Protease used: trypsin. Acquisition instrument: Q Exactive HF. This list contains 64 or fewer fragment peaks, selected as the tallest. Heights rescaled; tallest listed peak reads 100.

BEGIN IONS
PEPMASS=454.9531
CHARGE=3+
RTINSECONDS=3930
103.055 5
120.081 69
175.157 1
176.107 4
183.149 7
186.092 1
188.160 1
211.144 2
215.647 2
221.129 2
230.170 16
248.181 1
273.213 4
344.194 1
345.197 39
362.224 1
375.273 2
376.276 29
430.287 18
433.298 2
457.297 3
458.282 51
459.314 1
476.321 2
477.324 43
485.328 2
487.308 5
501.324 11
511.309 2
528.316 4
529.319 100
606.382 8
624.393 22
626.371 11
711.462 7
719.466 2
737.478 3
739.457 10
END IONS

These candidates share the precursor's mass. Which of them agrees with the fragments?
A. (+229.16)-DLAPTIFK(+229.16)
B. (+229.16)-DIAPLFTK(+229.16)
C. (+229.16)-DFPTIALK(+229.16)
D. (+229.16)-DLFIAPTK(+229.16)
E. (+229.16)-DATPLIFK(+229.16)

It's B: (+229.16)-DIAPLFTK(+229.16).

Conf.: almost certain
Assignments:
- 120.081: Imm-F
- 183.149: PL-CO internal
- 211.144: PL internal
- 230.170: whole tag
- 345.197: b1
- 376.276: y1
- 430.287: a2
- 458.282: b2
- 459.314: y2-H2O
- 477.324: y2
- 501.324: a3
- 511.309: b3-H2O
- 529.319: b3
- 606.382: y3-H2O
- 624.393: y3
- 626.371: b4
- 711.462: a5
- 719.466: y4-H2O
- 737.478: y4
- 739.457: b5